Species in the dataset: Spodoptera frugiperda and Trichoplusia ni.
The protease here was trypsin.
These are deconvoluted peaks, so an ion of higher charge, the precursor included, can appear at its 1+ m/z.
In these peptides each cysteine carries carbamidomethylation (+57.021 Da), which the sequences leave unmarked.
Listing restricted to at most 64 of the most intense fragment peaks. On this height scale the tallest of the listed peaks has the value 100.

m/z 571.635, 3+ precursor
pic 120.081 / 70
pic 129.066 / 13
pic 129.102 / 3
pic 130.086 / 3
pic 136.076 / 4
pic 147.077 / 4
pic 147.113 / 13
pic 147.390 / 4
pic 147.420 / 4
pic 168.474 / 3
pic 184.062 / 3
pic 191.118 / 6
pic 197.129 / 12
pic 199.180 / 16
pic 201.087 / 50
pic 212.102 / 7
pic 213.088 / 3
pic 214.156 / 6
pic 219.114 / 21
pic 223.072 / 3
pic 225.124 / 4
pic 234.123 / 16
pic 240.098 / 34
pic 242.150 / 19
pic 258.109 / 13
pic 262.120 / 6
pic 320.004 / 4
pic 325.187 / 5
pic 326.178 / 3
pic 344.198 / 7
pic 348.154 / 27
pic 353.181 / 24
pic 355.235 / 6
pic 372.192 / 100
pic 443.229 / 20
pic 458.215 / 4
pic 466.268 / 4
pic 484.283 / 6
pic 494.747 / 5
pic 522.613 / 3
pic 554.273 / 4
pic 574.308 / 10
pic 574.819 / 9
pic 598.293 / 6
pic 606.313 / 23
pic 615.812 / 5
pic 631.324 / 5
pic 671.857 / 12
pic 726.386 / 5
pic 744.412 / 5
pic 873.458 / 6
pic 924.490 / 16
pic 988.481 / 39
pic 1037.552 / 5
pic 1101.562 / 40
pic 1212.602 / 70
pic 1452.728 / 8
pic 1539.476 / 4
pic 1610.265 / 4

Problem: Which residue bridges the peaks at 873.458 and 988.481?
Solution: The two peaks differ by 115.023; this matches aspartate (D), residue mass 115.027.

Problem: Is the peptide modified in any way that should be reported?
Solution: Yes, it has oxidation on M10.

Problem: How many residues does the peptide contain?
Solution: 14 residues long.

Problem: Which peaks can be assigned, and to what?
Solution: y1-18 (129.10); y1-17 (130.09); y1 (147.11); b2-18 (240.10); b2 (258.11); b3-18 (353.18); int(QLI) (355.24); b4-18 (466.27); b4 (484.28); y8^2+ (494.75); y10-18^2+ (606.31); y5 (631.32); y11^2+ (671.86); y6-18 (726.39); y6 (744.41); y7 (873.46); y8 (988.48); y9 (1101.56); b10-17 (1212.60)

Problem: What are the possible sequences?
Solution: EQLIQIDELM[Oxidation]HSIK
Chance of being right: 99%

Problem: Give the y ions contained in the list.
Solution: y1, y5, y6, y7, y8, y9 and y11.